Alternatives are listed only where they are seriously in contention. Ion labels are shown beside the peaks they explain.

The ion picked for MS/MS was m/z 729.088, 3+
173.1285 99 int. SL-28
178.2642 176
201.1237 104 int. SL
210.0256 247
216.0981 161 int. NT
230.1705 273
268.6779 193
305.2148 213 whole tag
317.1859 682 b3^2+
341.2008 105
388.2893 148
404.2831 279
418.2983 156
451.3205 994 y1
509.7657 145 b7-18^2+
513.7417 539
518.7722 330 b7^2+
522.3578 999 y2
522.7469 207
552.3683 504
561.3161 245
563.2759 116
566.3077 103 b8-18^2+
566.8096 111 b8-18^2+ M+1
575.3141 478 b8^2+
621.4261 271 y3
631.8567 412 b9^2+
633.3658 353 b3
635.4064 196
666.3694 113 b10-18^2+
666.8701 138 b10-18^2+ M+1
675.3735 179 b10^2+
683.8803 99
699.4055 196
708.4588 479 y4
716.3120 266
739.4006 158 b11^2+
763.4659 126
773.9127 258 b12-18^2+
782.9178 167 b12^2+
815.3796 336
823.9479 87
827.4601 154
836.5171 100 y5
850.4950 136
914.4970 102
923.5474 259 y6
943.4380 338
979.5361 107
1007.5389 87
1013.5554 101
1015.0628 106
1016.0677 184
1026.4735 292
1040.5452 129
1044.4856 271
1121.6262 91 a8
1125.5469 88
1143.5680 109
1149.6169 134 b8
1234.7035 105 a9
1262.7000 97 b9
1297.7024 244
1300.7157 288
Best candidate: (+304.21)-RGN(+0.98)NTTSLLSQSVAK(+304.21)
Reliability: very high, 98%
Mods: a TMTpro tag on the N-terminus, deamidation on N3 and a TMTpro tag on K15; Calculated monoisotopic mass: 2184.2359 Da; Intensity explained: 52%; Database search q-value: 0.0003; Protein match: Cytochrome b-c1 complex subunit 2, mitochondrial (Uqcrc2, Q9DB77); Location: 301-315; Taxon: Mus musculus

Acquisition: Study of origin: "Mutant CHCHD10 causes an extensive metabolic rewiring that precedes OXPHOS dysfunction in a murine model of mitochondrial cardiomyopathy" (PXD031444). The sample comes from Mus musculus. Conditions of this sample: material: heart. Digestion: trypsin. Acquisition details: instrument Orbitrap Fusion Lumos, fragmentation HCD.